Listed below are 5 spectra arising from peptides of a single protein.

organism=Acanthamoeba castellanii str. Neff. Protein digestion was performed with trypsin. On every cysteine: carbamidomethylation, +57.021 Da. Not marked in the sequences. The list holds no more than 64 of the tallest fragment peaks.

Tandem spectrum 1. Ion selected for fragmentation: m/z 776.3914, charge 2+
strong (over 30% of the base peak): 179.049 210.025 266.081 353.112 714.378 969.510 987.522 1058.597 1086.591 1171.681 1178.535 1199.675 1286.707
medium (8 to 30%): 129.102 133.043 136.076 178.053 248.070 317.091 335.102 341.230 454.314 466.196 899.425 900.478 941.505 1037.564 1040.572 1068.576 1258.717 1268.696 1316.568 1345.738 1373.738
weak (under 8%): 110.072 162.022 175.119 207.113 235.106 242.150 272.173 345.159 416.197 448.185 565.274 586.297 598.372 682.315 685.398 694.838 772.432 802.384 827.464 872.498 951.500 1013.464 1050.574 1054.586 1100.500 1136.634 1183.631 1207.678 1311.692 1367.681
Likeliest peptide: RAIIGSSSQSVLSSC
Confidence: secure, 99%
Peak labels: {"y1": 179.049, "y2": 266.081, "y3": 353.112, "y4": 466.196, "b3": 341.230, "b4": 454.314, "b6": 598.372, "b7": 685.398, "b8": 772.432, "b10": 987.522, "b11": 1086.591, "b12": 1199.675, "b13": 1286.707, "b14": 1373.738, "y2-H2O": 248.070, "y3-H2O": 335.102, "y4-H2O": 448.185, "b10-H2O": 969.510, "b11-H2O": 1068.576, "b13-H2O": 1268.696, "a11": 1058.597, "a12": 1171.681, "a13": 1258.717, "a14": 1345.738, "immonium C(cam)": 133.043}

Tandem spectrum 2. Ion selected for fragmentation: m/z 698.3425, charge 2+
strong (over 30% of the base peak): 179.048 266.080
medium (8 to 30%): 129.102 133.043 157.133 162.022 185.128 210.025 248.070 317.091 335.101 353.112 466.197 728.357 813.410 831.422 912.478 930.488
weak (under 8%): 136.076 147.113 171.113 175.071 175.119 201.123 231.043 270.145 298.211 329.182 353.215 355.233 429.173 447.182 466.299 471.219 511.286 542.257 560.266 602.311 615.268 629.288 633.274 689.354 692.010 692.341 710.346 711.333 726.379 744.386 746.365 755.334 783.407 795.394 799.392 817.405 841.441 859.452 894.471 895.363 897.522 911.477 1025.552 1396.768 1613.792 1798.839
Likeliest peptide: AIIGSSSQSVLSSC
Confidence: secure, 99%
Peak labels: {"y1": 179.048, "y2": 266.080, "y3": 353.112, "y4": 466.197, "b2": 185.128, "b3": 298.211, "b4": 355.233, "b8": 744.386, "b9": 831.422, "b10": 930.488, "y2-H2O": 248.070, "y3-H2O": 335.101, "b6-H2O": 511.286, "b8-H2O": 726.379, "b9-H2O": 813.410, "b10-H2O": 912.478, "b11-H2O": 1025.552, "a2": 157.133, "int(IG)": 171.113, "int(SS)": 175.071, "int(LS)": 201.123, "immonium C(cam)": 133.043}

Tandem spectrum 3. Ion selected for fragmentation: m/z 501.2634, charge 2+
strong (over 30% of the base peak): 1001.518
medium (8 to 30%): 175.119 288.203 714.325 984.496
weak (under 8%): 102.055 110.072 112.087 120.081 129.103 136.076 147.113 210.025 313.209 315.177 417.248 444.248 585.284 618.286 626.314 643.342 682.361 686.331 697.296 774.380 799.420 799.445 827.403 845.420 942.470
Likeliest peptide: RAMPEEIR
Confidence: secure, 99%
Peak labels: {"y1": 175.119, "y2": 288.203, "y3": 417.248, "y5": 643.342, "y6": 774.380, "y7": 845.420, "b5": 585.284, "b6": 714.325, "b7": 827.403, "y5-NH3": 626.314, "b6-NH3": 697.296, "a6": 686.331, "a7": 799.420, "precursor": 1001.518, "immonium E": 102.055, "immonium R-NH3": 112.087}

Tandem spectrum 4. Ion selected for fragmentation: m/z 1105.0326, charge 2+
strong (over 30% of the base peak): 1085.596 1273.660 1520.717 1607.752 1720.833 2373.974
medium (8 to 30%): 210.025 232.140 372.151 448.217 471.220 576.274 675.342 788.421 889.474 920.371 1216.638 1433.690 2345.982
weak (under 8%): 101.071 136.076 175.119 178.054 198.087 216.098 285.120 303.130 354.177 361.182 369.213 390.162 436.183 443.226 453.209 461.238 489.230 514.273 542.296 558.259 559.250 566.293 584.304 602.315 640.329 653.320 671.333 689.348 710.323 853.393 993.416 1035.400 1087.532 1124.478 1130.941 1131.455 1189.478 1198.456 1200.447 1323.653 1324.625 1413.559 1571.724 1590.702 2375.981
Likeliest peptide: SSQSVLSSCGMPVTIVQSEGR
Confidence: secure, 98%
Peak labels: {"y1": 175.119, "y2": 232.140, "y3": 361.182, "y4": 448.217, "y5": 576.274, "y6": 675.342, "y7": 788.421, "y8": 889.474, "y10": 1085.596, "y11": 1216.638, "y12": 1273.660, "y13": 1433.690, "y14": 1520.717, "y15": 1607.752, "y16": 1720.833, "b3": 303.130, "b4": 390.162, "b5": 489.230, "b6": 602.315, "b7": 689.348, "b11": 1124.478, "y5-H2O": 558.259, "y5-NH3": 559.250, "b3-H2O": 285.120, "b4-H2O": 372.151, "b5-H2O": 471.220, "b6-H2O": 584.304, "b7-H2O": 671.333, "a5": 461.238, "int(SQ-H2O)": 198.087, "int(SQ)": 216.098, "immonium Q": 101.071}

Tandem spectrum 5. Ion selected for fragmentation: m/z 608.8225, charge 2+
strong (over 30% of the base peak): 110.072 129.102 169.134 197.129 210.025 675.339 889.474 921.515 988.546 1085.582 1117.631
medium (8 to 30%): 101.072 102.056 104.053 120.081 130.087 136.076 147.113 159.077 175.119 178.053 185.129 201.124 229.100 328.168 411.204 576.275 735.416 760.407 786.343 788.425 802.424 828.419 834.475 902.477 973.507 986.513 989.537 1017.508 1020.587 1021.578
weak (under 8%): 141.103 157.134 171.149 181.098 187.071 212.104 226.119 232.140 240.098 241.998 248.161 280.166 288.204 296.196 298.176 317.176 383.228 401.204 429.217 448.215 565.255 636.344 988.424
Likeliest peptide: MPVTIVQSEGR
Confidence: secure, 99%
Peak labels: {"y1": 175.119, "y2": 232.140, "y4": 448.215, "y5": 576.275, "y6": 675.339, "y7": 788.425, "y8": 889.474, "y9": 988.546, "y10": 1085.582, "b2": 229.100, "b3": 328.168, "b4": 429.217, "b4-H2O": 411.204, "int(PVT-H2O)": 280.166, "int(PVT)": 298.176, "immonium Q": 101.072, "immonium E": 102.056, "immonium M": 104.053}

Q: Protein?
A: Cyst specific protein CSP 21, putative (ACA1_075240, L8HFK9).

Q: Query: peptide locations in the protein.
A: RAMPEEIR (81-88), RAIIGSSSQSVLSSC (144-158), AIIGSSSQSVLSSC (145-158), SSQSVLSSCGMPVTIVQSEGR (150-170), MPVTIVQSEGR (160-170).

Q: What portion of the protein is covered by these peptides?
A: The peptides cover 35 of the 175 residues, i.e. 20%.